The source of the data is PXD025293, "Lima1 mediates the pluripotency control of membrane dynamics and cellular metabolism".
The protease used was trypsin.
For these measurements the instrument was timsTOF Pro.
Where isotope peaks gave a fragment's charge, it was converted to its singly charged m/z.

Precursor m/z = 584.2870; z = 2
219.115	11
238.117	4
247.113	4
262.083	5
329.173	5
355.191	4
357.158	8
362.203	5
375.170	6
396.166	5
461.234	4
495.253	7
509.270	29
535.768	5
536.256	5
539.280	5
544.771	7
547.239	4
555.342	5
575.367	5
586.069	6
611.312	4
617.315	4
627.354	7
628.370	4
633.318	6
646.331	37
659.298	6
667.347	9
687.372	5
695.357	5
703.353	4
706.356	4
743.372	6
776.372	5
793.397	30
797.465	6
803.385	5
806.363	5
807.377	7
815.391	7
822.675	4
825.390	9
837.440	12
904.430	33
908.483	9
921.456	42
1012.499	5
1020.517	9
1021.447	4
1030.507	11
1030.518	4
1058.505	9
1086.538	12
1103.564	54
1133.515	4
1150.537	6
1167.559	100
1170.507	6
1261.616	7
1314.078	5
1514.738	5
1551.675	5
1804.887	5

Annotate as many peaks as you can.
362.20 -> y3+ +TNK; 509.27 -> y4+ +F; 646.33 -> y5+ +H; 793.40 -> y6+ +F; 921.46 -> y7+ +Q; 461.23 -> y7++; 1020.52 -> y8+ +V; 247.11 -> b2+ +M[Oxidation]V; 375.17 -> b3+ +Q; 659.30 -> b5+ +FH; 806.36 -> b6+ +F; 1021.45 -> b8+ +TN; 776.37 -> y6-NH3+; 904.43 -> y7-NH3+; 357.16 -> b3-H2O+; 219.12 -> a2+; 1167.56 -> p+

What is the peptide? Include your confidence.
{"M[Oxidation]VQFHFTNK": "99%"}

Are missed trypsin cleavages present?
Zero.